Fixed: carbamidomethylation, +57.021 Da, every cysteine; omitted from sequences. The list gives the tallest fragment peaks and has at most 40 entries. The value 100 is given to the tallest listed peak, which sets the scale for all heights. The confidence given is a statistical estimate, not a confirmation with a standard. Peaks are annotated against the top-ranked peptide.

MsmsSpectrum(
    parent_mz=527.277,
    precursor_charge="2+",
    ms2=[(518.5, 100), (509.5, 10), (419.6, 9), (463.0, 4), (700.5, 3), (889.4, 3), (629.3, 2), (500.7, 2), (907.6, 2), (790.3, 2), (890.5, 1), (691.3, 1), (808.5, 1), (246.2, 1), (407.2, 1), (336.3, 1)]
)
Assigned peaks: 246.2: y2 +VK, 629.3: y5 +HFV, 700.5: y6 +A, 419.6: y7++ +H, 463.0: y8++ +S, 808.5: b7, 407.2: b4-H2O, 691.3: b6-H2O, 889.4: b8-H2O, 518.5: p-H2O++
Assignment: ESHAHFVVK [almost certain, 99%]
Modifications: none | Explained intensity: 87% | Cleavages seen: 5 of 8 | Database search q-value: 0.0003 | Protein match: Acetyl-CoA carboxylase 2 (ACC2, B9FK36) | Protein's organism: Oryza sativa | Observed mass: 1052.539 Da | Order not shown by the fragments: H5-V7, V8-K9

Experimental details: Species sampled: Oryza sativa. Sample conditions: material: undifferentiated cultured cells; extract: tryptic digest. Digestion enzyme: trypsin. The mass spectrometer was LTQ Orbitrap. Fragments were measured at unit resolution, so match them within 0.5 m/z.